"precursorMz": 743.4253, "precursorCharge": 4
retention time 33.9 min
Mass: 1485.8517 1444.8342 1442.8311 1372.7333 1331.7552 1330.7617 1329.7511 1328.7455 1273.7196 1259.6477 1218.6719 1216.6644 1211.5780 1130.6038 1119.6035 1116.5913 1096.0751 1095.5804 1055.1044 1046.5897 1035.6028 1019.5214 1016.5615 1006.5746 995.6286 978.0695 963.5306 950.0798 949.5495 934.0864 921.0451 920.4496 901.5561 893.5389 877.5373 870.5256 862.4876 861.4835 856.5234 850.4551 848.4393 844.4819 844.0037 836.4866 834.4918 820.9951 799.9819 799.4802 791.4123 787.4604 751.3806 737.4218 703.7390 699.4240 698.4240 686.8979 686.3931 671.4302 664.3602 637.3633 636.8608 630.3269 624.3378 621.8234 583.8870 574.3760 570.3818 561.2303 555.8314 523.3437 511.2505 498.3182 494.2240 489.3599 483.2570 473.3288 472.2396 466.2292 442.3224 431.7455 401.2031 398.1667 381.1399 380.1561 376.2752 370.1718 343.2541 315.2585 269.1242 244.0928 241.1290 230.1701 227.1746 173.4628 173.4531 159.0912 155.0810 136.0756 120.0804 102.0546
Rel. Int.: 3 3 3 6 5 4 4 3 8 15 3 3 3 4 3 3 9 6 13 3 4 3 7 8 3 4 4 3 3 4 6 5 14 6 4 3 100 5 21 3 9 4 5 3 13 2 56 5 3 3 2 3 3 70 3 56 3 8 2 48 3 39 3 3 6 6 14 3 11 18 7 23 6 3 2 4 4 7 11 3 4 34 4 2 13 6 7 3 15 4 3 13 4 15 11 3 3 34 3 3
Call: (tmt)-IVQEYPGNELLLVYDK(tmt)DFK(tmt) (firm)
PTMs: a TMT 6/10/11-plex tag on the N-terminus, a TMT 6/10/11-plex tag on K16 and a TMT 6/10/11-plex tag on K19; Monoisotopic mass: 2969.6722 Da; Cleavages seen: 16 of 18; Protein match: Dynein axonemal intermediate chain 3 (DNAI3, Q8IWG1); Position in protein: 93-111; Order not fixed by the main ion series: K16-D17
Fragment ions:
y1: 376.2752
y2: 523.3437
y4: 995.6286
y4 2+: 498.3182
y5 2+: 555.8314
y6: 1273.7196
y6 2+: 637.3633
y7 2+: 686.8979
y9 2+: 799.9819
y10 2+: 856.5234
y11 2+: 921.0451
y12 2+: 978.0695
y13 2+: 1006.5746
y14 2+: 1055.1044
y14 3+: 703.7390
b1: 343.2541
b2: 442.3224
b3: 570.3818
b4: 699.4240
b5: 862.4876
b7: 1016.5615
b8: 1130.6038
b9: 1259.6477
b10: 1372.7333
y14-NH3 2+: 1046.5897
b5-H2O: 844.4819
a1: 315.2585
a4: 671.4302
a5: 834.4918
precursor 2+: 1485.8517
internal PG: 155.0810
internal LL: 227.1746
internal NE: 244.0928
internal PGN: 269.1242
internal PGNE: 398.1667
internal PGNEL: 511.2505
internal PGNELL: 624.3378
internal YDK(tmt)D: 751.3806
immonium E: 102.0546
immonium F: 120.0804
immonium Y: 136.0756
whole tag: 230.1701

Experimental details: The sample was obtained from Homo sapiens. The sample: material: sperm from semen; clinical group: normal. Proteins were digested with trypsin. Recorded with HCD fragmentation (instrument: Orbitrap Fusion).